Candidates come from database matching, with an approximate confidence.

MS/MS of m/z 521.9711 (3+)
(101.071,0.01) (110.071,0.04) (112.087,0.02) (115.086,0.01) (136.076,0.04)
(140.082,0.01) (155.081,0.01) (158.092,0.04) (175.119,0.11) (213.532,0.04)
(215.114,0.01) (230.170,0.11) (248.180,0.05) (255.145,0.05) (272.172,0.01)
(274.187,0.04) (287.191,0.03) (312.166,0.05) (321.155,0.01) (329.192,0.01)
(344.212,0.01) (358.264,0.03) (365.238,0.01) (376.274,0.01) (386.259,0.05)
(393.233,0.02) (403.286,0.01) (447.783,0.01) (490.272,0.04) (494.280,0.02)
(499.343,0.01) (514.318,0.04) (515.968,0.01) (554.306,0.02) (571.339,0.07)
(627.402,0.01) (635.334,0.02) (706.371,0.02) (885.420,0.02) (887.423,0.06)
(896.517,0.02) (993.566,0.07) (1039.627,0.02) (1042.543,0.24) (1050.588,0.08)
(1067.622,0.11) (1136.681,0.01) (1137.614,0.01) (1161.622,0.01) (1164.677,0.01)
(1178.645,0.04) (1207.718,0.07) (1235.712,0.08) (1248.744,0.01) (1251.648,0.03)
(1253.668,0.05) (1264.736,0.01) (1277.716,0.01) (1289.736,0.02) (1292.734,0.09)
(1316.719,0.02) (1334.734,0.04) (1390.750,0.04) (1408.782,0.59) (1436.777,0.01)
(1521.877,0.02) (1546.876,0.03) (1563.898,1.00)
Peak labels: 101.071 = Q immonium | 230.170 = tag ion | 287.191 = b1 | 358.264 = a2 | 376.274 = y1 | 386.259 = b2 | 514.318 = b3 | 515.968 = precursor-H2O³⁺ | 1050.588 = y6 | 1161.622 = y7-NH3 | 1178.645 = y7 | 1277.716 = y8 | 1563.898 = precursor
Proposed sequence: [TMT6plex]-GVQWM[Oxidation]ELVK[TMT6plex] (possible, 55%); else [TMT6plex]-PGPPGK[TMT6plex]DGAPGR (unlikely, 10%)
Different peptides fit this precursor.

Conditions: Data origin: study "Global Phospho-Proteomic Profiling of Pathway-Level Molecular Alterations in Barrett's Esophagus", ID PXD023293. This one is from Homo sapiens. Conditions of this sample: material: esophageal biopsy; multiplexed: Barrett's esophagus, paired adjacent normal and non-Barrett's control biopsies. Protein cleavage by trypsin. The peptides were measured on Q Exactive HF-X. The software merged each recognised isotope cluster into one peak at charge 1.